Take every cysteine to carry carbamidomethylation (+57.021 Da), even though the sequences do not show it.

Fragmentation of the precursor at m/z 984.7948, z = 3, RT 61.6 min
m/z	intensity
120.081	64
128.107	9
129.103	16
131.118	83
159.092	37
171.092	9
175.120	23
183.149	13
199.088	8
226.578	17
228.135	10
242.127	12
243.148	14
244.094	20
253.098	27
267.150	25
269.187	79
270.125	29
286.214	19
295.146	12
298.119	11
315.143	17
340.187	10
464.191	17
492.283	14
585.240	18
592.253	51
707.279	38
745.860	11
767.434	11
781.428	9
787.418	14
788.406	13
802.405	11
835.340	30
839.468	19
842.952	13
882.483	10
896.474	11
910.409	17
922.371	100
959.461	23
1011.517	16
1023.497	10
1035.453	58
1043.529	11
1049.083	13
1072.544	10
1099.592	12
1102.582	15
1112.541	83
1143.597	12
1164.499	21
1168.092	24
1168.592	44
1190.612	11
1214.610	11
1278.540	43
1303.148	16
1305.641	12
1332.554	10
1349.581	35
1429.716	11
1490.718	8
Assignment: WQNKPIEFFNEGLANELSQDGACER [almost certain]
Mods: only the fixed ones
Elemental formula: C128H190N36O43S
Theoretical neutral mass: 2951.3508 Da
Mass error: +4.0 ppm
Matched intensity: 49%
Backbone bonds with an ion: 16 of 24
Neutral mass: 2951.363 Da
Order not fixed by the main ion series: W1-Q2, N3-I6, N10-G12, G21-A22, C23-E24
Interpreted peaks: y1+ 175.120; y3+ 464.191; y5+ 592.253; y6+ 707.279; y7+ 835.340; y8+ 922.371; y9+ 1035.453; y10+ 1164.499; y11+ 1278.540; y12+ 1349.581; b2+ 315.143; b6+ 767.434; b7+ 896.474; b8+ 1043.529; b9+ 1190.612; b12+ 1490.718; b12++ 745.860; b13++ 802.405; b16++ 959.461; y12-NH3+ 1332.554; b2-NH3+ 298.119; int(NK) 243.148; int(NE) 244.094; int(FF-CO) 267.150; int(FF) 295.146; int(PIE) 340.187; imm(F) 120.081; imm(W) 159.092

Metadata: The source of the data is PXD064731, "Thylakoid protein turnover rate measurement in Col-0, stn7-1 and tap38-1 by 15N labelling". Sample species: Arabidopsis thaliana. The sample: strain: Col-0; genotype: wild type; treatment: 15N metabolic labelling. Proteins were subjected to digestion with trypsin. The mass spectrometer used was Orbitrap Exploris 240, with HCD as the fragmentation method.